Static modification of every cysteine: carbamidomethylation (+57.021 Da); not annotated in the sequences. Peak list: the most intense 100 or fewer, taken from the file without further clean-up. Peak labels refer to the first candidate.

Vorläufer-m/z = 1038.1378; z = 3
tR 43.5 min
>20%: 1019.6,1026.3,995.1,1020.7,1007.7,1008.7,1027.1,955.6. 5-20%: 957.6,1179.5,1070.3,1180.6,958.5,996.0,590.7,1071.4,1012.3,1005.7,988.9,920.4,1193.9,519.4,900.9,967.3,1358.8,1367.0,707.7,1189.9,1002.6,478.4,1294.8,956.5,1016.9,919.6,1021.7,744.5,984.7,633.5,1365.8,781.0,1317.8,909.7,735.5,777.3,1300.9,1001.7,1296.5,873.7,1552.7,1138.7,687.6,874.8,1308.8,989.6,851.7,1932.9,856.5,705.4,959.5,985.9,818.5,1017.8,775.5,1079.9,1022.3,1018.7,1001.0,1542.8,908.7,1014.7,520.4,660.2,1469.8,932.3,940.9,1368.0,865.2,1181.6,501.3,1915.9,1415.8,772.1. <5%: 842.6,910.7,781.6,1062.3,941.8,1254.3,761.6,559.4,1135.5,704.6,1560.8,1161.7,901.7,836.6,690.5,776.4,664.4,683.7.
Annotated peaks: 1026.3 = b18-H2O++, 995.1 = y27+++, 955.6 = y9+, 1179.5 = y11+, 1070.3 = y20++ or b19-H2O++, 1005.7 = y19++, 900.9 = b16-NH3++ or b16-H2O++, 967.3 = b17++, 1367.0 = b25++, 478.4 = y4+ or y9++, 1294.8 = y12+, 956.5 = y9+ M+1, 919.6 = y25+++, 1365.8 = y13+, 781.0 = b13++, 1317.8 = b24++, 909.7 = b16++, 735.5 = y7+, 1138.7 = y21++, 1932.9 = b17+, 818.5 = b7-H2O+, 1542.8 = b13-H2O+, 940.9 = y18++, 1915.9 = b17-NH3+, 1560.8 = b13+, 664.4 = y6+
Top candidate: EPERPVQHEESIEGEADHSGYAGEVGFR picked at isotope +1
Assignment confidence: 80%
Not ruled out: something unlisted, 20%

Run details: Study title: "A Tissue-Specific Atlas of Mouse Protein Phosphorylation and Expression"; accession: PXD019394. The sample comes from Mus musculus. Sample details: run type: fraction series; material: brain; extract: whole proteome, in-gel tryptic digest; fraction: 9. Digestion protease: trypsin. Tandem mass spectra were obtained on LTQ Orbitrap by means of CID fragmentation. Low-resolution MS/MS; allow 0.5 m/z on fragment masses.